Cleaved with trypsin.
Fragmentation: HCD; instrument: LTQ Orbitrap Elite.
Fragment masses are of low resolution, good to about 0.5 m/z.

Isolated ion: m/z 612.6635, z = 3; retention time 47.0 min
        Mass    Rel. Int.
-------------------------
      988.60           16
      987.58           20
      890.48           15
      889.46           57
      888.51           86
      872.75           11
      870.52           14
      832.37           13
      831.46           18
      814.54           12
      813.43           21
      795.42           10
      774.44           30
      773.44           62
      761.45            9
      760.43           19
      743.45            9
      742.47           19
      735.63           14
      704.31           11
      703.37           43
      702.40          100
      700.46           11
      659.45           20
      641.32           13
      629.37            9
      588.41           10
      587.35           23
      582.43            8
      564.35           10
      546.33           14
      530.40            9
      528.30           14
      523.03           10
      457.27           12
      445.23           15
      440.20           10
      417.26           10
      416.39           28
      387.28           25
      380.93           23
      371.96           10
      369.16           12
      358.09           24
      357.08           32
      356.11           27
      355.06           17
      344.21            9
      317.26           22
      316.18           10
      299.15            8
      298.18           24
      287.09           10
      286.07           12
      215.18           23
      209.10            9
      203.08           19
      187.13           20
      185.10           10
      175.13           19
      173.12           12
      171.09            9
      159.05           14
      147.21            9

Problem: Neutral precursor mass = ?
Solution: Subtract 1.00728 from the m/z and multiply the result by 3: 1834.969 Da.

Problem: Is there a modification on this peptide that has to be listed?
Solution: No.

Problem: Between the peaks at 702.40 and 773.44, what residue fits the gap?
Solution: gap=71.04; residue=alanine (A); residue mass=71.04

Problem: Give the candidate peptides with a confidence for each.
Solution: TTIFTLTAVDADGNVAVK (99%)

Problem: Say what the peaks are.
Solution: y7 702.40, y9 888.51, y8 773.44, y9 13C 889.46, y7 13C 703.37, y8 13C 774.44, y4 416.39, y8(2+) 387.28, b3-H2O 298.18, y6 587.35, y3 317.26, b6-H2O 659.45, y10 987.58, a2 175.13, b15(2+) or b7-H2O 760.43, b2 203.08, b8-H2O 831.46, y10 13C 988.60, b5-H2O 546.33, b2-H2O 185.10, y6 13C 588.41, b3 316.18, b5 564.35, y4 13C 417.26, y5 530.40, y1 147.21

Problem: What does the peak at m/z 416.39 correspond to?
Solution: The ion y4 accounts for m/z 416.39: the last 4 residues (VAVK), charge 1+.

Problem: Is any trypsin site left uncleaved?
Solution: Count: 0.

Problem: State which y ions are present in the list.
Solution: y1, y3, y4, y5, y6, y7, y8, y9 and y10.

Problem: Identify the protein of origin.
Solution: HYR domain-containing protein (Ccel_3197, B8I0G1, Ruminiclostridium cellulolyticum), residues 412 to 429.